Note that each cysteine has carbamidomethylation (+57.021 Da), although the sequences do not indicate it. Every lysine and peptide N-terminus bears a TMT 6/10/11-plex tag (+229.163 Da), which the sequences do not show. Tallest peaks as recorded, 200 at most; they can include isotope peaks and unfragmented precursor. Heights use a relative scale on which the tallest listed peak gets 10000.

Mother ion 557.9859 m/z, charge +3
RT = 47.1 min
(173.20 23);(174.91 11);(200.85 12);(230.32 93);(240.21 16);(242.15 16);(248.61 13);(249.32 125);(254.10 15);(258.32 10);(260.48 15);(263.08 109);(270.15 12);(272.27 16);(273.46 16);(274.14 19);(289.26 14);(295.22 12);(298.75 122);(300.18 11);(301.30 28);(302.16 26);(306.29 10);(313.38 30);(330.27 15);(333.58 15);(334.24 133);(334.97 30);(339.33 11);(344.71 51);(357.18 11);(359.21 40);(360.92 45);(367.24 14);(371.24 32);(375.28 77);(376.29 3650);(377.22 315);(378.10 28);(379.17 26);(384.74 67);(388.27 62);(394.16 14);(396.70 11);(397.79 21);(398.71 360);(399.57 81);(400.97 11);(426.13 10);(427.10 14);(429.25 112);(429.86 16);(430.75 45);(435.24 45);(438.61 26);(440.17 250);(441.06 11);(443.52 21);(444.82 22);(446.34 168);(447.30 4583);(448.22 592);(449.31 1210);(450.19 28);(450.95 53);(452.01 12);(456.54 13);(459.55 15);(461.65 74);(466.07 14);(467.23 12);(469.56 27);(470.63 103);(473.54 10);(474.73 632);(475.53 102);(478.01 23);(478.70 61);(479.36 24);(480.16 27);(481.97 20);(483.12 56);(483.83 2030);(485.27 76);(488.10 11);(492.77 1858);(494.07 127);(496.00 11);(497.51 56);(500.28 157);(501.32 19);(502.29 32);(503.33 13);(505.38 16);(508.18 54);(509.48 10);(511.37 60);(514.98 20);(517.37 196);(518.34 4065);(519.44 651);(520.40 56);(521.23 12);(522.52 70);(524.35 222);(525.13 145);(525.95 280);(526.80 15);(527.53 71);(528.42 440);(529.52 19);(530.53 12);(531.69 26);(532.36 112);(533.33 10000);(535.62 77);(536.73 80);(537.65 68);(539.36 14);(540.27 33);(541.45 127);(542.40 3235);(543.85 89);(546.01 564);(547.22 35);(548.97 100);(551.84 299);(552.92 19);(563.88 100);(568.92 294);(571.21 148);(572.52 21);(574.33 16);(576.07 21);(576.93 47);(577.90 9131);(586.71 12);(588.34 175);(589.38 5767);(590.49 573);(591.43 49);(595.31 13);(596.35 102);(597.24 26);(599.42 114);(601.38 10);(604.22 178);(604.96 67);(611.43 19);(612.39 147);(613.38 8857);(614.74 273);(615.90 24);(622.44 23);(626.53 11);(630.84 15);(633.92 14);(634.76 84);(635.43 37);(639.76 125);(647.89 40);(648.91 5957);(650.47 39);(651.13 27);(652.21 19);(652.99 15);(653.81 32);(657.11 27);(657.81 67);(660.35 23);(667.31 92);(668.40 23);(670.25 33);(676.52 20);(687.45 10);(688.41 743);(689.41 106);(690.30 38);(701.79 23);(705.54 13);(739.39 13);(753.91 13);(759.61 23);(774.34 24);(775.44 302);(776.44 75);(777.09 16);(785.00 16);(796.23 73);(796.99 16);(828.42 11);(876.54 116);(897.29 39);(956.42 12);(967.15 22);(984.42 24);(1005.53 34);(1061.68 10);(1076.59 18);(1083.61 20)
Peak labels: 376.29: y1 | 377.22: y1 iso1 | 398.71: b6(2+) | 440.17: b7-H2O(2+) | 447.30: y2 | 448.22: y2 iso1 | 449.31: b7(2+) | 483.83: b8-H2O(2+) | 492.77: b8(2+) | 518.34: y3 | 519.44: y3 iso1 | 533.33: b9-H2O(2+) | 542.40: b9(2+) | 568.92: b10-H2O(2+) | 577.90: b10(2+) | 589.38: y4 | 590.49: y4 iso1 | 613.38: b11(2+) | 648.91: b12(2+) | 688.41: y5 | 689.41: y5 iso1 | 775.44: y6 | 776.44: y6 iso1
Plausible peptides: {"ASHAAETSVAAAK": "99%"}
Mods: only the fixed ones | Formula: C66[13C]8H124N18[15N]2O23 | Precursor error: +0.1 ppm | Explained intensity: 86% | From protein: Multisubstrate pseudouridine synthase 7 (PAPYR_1242, A0ABQ8USG0) | Protein's organism: Paratrimastix pyriformis

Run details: Source species: Paratrimastix pyriformis. Sample details: material: cells; tmt channels: differential centrifugation subcellular fractions (LOPIT). Digestion of the proteins employed trypsin. The instrument in this experiment was Orbitrap Fusion; ions were fragmented by CID. Low-resolution MS/MS; allow 0.5 m/z on fragment masses.